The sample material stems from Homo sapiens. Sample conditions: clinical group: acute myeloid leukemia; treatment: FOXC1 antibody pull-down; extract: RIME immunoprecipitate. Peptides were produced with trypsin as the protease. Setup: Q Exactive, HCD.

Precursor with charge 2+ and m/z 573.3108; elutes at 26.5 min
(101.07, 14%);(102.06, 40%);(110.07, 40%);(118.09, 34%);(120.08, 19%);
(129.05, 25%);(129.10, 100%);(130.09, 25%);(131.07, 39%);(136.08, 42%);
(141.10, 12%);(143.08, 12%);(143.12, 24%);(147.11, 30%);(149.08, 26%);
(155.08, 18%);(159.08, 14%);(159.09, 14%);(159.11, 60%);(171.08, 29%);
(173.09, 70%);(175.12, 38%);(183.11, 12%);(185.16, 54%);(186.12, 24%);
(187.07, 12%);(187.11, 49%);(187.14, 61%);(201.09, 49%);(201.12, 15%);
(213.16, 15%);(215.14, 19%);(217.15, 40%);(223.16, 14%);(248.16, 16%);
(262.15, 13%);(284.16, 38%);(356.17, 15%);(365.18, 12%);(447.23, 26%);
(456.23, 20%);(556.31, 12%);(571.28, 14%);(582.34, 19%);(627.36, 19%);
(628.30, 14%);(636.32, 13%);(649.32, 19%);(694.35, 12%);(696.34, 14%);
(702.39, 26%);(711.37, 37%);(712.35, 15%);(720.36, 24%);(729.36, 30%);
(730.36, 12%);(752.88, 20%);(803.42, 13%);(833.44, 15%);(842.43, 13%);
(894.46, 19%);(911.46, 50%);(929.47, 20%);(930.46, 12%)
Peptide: AEGKGQGTLSVV (prob. 99%)
Formula: C48H84N14O18 | Calculated mass: 1144.6088 Da | Error: -1.5 ppm | Share of listed intensity explained: 26% | Backbone bonds with an ion: 7 of 11 | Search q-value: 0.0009 | Cleavage: one end was not made by the enzyme
Interpreted peaks:
m/z 118.09: y1 +V
m/z 217.15: y2 +V
m/z 201.09: b2 +AE
m/z 571.28: b6
m/z 628.30: b7 +G
m/z 729.36: b8 +T
m/z 365.18: b8^2
m/z 842.43: b9 +L
m/z 929.47: b10 +S
m/z 356.17: b8-18^2
m/z 911.46: b10-18
m/z 456.23: b10-18^2
m/z 173.09: a2
m/z 101.07: imm(Q)
m/z 102.06: imm(E)